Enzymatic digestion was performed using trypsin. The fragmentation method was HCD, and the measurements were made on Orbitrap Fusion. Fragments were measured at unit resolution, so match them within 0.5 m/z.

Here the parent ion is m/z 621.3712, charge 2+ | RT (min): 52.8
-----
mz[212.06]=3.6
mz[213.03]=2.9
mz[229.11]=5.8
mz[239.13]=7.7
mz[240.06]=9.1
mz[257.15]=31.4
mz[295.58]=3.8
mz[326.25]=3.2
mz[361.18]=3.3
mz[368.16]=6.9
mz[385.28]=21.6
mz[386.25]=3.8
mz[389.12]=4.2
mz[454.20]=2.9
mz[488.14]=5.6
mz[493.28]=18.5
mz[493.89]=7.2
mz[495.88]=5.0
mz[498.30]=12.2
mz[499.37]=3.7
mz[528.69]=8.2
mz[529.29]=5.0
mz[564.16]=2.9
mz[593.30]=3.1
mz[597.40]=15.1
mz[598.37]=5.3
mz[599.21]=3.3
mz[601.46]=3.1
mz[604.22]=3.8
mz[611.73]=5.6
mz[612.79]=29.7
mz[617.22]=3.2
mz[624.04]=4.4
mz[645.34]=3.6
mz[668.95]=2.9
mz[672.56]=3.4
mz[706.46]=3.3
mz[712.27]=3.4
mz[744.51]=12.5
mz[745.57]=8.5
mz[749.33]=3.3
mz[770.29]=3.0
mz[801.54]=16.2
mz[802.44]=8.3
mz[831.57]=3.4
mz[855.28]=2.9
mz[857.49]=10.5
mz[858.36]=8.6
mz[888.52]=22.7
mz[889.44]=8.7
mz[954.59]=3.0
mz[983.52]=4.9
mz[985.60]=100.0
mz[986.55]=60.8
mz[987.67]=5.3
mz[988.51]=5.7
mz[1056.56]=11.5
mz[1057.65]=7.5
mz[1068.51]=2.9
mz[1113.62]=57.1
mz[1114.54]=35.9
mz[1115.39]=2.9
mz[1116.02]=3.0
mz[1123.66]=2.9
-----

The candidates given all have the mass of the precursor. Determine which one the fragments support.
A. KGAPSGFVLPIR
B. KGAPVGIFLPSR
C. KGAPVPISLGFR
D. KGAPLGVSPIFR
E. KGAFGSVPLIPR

Option A.

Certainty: high
Marked peaks:
y3 385.28
y5 597.40
y6 744.51
y7 801.54
y8 888.52
y9 985.60
y9^2+ 493.28
y10 1056.56
y10^2+ 528.69
y11 1113.62
b3 257.15
b7 645.34
b9 857.49
b10 954.59
y3-17 368.16
b3-18 239.13
b3-17 240.06
a3 229.11
a4 326.25
y4 or b6 498.30
y3 isotope 386.25
y5 isotope 598.37
y7 isotope 802.44
y8 isotope 889.44
y9 isotope 986.55
y10 isotope 1057.65
y11 isotope 1114.54